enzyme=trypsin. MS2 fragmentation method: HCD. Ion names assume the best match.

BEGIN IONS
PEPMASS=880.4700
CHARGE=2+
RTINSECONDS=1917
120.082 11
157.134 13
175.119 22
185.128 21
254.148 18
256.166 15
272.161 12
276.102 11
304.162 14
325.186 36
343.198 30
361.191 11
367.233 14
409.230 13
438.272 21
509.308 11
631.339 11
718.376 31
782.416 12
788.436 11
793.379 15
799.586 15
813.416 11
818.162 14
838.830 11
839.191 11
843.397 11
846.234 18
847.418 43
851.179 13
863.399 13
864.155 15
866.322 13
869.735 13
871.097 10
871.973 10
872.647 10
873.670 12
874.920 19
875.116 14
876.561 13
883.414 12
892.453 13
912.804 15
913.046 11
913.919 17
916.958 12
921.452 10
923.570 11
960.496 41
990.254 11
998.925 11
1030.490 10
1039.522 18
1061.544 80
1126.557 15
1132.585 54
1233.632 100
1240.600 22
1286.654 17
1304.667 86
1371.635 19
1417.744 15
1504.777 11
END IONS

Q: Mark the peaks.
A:
- 175.119: y_1 +R
- 304.162: y_2 +E
- 631.339: y_5 +VVQ[Deamidated]
- 718.376: y_6 +S
- 847.418: y_7 +E
- 960.496: y_8 +L
- 1061.544: y_9 +T
- 1132.585: y_10 +A
- 1233.632: y_11 +T
- 1304.667: y_12 +A
- 1417.744: y_13 +L
- 1504.777: y_14 +S
- 185.128: b_2 +AL
- 256.166: b_3 +A
- 343.198: b_4 +S
- 1286.654: y_12-18
- 325.186: b_4-18
- 438.272: b_5-18
- 509.308: b_6-18
- 157.134: a_2
- 871.973: prec-17(2+)
- 254.148: internal-LAS-18
- 272.161: internal-LAS

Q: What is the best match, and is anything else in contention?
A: ALASLATATLESVVQ[Deamidated]ER, very high, 99%

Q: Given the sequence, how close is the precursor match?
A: m/z (calc) = 880.4754; error = -6.2 ppm.

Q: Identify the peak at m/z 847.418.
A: m/z 847.418 is due to y_7, that is, the last 7 residues (ESVVQER), charge 1+.

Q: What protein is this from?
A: DNA-directed RNA polymerase III subunit RPC3 (POLR3C, Q9BUI4), residues 341 to 357.